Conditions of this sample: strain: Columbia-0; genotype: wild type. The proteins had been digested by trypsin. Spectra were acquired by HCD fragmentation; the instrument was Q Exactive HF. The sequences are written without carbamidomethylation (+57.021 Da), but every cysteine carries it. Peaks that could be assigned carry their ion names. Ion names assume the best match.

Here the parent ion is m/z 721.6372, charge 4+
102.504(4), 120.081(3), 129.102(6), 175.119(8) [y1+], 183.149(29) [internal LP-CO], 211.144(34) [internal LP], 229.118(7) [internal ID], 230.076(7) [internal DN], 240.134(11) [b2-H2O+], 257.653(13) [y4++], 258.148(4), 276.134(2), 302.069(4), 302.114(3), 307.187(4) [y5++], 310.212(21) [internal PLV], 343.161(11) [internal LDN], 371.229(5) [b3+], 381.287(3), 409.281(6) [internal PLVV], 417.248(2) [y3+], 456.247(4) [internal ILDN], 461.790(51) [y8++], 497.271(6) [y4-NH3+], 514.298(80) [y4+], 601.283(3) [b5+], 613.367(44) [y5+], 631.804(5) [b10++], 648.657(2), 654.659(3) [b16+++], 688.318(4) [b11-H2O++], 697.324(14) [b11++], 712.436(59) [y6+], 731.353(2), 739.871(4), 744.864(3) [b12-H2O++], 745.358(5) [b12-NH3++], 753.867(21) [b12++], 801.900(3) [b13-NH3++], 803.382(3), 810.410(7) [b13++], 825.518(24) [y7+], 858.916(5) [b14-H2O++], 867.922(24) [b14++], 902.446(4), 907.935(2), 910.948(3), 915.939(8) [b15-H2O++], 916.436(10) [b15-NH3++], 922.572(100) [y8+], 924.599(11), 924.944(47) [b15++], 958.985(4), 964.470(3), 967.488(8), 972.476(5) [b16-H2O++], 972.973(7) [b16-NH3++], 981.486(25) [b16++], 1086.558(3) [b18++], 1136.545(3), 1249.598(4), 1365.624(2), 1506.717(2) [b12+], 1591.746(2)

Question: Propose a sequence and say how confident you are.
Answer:
#1 EKIDDEYRVNMILDNLPLVVPIER (99%)

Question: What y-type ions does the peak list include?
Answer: y1, y3, y4, y5, y6, y7 and y8.